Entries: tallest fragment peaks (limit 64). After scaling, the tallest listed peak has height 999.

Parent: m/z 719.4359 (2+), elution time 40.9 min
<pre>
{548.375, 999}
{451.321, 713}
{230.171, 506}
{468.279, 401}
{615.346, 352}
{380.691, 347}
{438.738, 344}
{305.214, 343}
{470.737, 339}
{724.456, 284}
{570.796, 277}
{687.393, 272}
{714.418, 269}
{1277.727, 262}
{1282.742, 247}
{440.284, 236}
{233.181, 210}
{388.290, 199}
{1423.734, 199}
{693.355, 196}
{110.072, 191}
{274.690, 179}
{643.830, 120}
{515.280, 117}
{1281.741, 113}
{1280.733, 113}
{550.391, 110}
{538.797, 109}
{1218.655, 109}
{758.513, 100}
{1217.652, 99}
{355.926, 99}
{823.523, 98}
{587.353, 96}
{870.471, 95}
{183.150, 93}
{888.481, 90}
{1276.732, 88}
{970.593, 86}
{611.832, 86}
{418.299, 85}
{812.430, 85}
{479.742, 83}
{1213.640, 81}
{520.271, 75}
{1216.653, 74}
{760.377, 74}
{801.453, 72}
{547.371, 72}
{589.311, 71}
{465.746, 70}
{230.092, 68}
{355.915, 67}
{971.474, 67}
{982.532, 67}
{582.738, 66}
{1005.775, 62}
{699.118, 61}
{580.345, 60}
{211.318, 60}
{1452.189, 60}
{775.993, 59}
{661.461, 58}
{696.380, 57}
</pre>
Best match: [TMTpro]-YFVSSVK[TMTpro] - 99%
Elemental formula: C56[13C]14H110N10[15N]4O17
Calculated monoisotopic mass: 1436.8524 Da
Precursor mass error: +3.3 ppm
Explained intensity: 30%
Bonds covered: 6 of 6
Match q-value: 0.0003
Source protein: Mannose-binding protein C (Mbl2, P41317)
Location: 134-140
Taxon: Mus musculus
Measured neutral mass: 1436.857 Da
Fragment matches: 451.321 [y_1]; 468.279 [b_1]; 615.346 [b_2]; 305.214 [tag ion]; 724.456 [y_4]; 714.418 [b_3]; 440.284 [a_1]; 550.391 [y_2]; 823.523 [y_5]; 587.353 [a_2]; 870.471 [b_5-H2O]; 888.481 [b_5]; 970.593 [y_6]; 801.453 [b_4]

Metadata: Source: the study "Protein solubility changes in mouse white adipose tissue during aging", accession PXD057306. The analysed material came from Mus musculus. The study examines how protein solubility (the insoluble proteome) changes in mouse white adipose tissue with aging. Soluble and insoluble tissue fractions were labeled with 18-plex TMT, pooled into one mix, and analyzed as a series of basic pH reverse phase fractions. Sample conditions: run type: fraction series; material: white adipose tissue; fraction: basic pH reverse phase fraction 40. The sample was digested using trypsin. The measurements used Q Exactive HF as the mass spectrometer and HCD for fragmentation.